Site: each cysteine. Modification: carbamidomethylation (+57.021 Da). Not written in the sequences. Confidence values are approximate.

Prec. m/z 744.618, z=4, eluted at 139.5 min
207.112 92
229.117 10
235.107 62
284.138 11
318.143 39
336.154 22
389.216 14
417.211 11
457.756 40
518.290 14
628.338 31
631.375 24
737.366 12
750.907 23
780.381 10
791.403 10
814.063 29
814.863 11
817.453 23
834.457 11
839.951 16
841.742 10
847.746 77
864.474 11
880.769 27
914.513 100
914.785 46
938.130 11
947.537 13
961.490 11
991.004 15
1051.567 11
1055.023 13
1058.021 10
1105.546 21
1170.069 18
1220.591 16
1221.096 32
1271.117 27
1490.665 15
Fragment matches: a2 at 207.112, b2 at 235.107, int. PW at 284.138, b3-H2O at 318.143, b3 at 336.154, b4-H2O at 417.211, y7^2 at 457.756, y4 at 518.290, y5 at 631.375, y17^3 at 737.366, y18^3 at 780.381, y19^3 at 814.063, y6 at 817.453, y13^2 at 839.951, y20^3 at 847.746, y21^3 at 880.769, y7 at 914.513, y23^3 at 938.130, y8 at 1051.567, y16^2 at 1055.023, y17^2 at 1105.546, y18^2 at 1170.069, y19^2 at 1220.591, y19^2 M+1 at 1221.096, y20^2 at 1271.117
Peptide: YATVTTETEWDRLTQEHPWLLTER (firm)
Modifications: none
Cleavages seen: 14 of 23
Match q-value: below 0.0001
Protein match: ATP-citrate synthase (ACLY, A0A671Y249)
Location: 31-54
Protein's organism: Sparus aurata
Measured neutral mass: 2974.443 Da
Order not fixed by the main ion series: E9-D11, R12-E16, L21-R24

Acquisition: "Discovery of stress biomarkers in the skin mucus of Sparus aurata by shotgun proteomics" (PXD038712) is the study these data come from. The sample derives from Sparus aurata. Conditions of this sample: material: skin mucus; treatment: hypoxia. Peptides were produced with trypsin as the protease. The instrument in this experiment was Q Exactive.